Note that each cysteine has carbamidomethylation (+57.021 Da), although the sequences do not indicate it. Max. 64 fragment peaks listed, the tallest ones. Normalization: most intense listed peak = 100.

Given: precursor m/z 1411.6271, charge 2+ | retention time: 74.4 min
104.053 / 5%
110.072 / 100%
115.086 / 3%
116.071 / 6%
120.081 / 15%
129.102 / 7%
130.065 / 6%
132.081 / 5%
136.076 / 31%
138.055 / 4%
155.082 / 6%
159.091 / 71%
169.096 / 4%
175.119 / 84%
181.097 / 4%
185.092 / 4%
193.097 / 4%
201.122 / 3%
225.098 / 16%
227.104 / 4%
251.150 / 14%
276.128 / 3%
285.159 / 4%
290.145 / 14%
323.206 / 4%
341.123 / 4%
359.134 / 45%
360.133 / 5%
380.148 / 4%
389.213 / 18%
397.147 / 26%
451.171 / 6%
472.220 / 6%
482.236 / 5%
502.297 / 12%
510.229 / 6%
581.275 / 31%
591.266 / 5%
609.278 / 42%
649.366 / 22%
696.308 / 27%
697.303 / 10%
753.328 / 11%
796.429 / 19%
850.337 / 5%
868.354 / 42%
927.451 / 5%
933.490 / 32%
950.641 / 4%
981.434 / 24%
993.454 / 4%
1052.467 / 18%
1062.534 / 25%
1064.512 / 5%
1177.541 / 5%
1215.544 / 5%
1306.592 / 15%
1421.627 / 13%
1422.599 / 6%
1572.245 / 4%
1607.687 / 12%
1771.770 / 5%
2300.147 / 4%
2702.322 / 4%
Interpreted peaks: {"175.119": "y1 +R", "290.145": "y2 +D", "389.213": "y3 +V", "502.297": "y4 +I", "649.366": "y5 +F", "796.429": "y6 +F", "933.490": "y7 +H", "1062.534": "y8 +E", "1306.592": "y10 +ED", "1421.627": "y11 +D", "359.134": "b3 +DGW", "472.220": "b4 +L", "609.278": "b5 +H", "696.308": "b6 +S", "753.328": "b7 +G", "868.354": "b8 +D", "981.434": "b9 +I", "1052.467": "b10 +A", "1215.544": "b11 +Y", "341.123": "b3-H2O", "591.266": "b5-H2O", "850.337": "b8-H2O", "225.098": "internal HS", "251.150": "internal LH", "397.147": "internal HSGD", "110.072": "H immonium", "120.081": "F immonium", "136.076": "Y immonium", "159.091": "W immonium"}
Proposed sequence: DGWLHSGDIAYWDEDEHFFIVDR
Confidence: possible, 50%
Not ruled out: DGWLHSGDLAYWDEDEHFFIVDR - possible, 50%
Leucine and isoleucine cannot be told apart here.
Neutral mass: 2821.240 Da

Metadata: Digestion of the proteins employed trypsin. Spectra were recorded on Q Exactive using HCD fragmentation.